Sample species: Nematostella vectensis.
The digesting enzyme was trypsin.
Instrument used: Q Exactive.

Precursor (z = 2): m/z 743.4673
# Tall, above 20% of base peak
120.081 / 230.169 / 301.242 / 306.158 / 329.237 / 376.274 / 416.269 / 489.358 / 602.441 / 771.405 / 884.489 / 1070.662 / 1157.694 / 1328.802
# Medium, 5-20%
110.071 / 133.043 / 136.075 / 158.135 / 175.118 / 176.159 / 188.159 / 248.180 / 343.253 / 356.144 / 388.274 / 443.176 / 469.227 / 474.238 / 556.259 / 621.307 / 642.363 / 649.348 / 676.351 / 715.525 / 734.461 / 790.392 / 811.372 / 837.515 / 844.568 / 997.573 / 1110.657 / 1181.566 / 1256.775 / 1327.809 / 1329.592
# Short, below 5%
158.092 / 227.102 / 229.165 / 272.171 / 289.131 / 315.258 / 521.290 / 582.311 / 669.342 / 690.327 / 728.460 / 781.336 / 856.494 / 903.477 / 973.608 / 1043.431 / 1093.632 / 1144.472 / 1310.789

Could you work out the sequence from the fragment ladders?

The precursor, m/z 743.4673 with charge state 2+, has neutral mass 1484.920 Da.

y series, reading in from the C-terminus, initial value water plus a proton (19.018):
y1 376.274: +357.256 = K(+229.16)
y2 489.358: +113.084 = L/I
y3 602.441: +113.083 = L/I
y4 715.525: +113.084 = L/I
y5 844.568: +129.043 = E
y6 973.608: +129.040 = E
y7 1070.662: +97.054 = P
y8 1157.694: +87.032 = S
Going from the last y ion to the whole peptide (MH+): 328.23 = V with the terminal +229.16

The b ladder begins at 1.007 (a proton) and is read from the N-terminus:
b1 329.237: +328.230 = V with the terminal +229.16
b2 416.269: +87.032 = S
b4 642.363: +226.094 = possibly E + P (order not shown)
b5 771.405: +129.042 = E
b6 884.489: +113.084 = L/I
b7 997.573: +113.084 = L/I
b8 1110.657: +113.084 = L/I
From the end of the b ladder to the whole peptide (MH+, less water): 357.26 = K(+229.16)

The matched peptide reads (tmt)-VSPEEIIIK(tmt) and has a calculated mass of 1484.922 Da. The ladders do not distinguish L from I.

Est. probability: 99%
Labelled peaks:
227.102,internal-PE
230.169,whole tag
301.242,a1
329.237,b1
356.144,internal-PEE
376.274,y1
388.274,a2
416.269,b2
443.176,internal-SPEE
469.227,internal-PEEI
489.358,y2
582.311,internal-PEEII
602.441,y3
642.363,b4
715.525,y4
734.461,precursor-H2O²⁺
771.405,b5
844.568,y5
856.494,a6
884.489,b6
973.608,y6
997.573,b7
1070.662,y7
1110.657,b8
1157.694,y8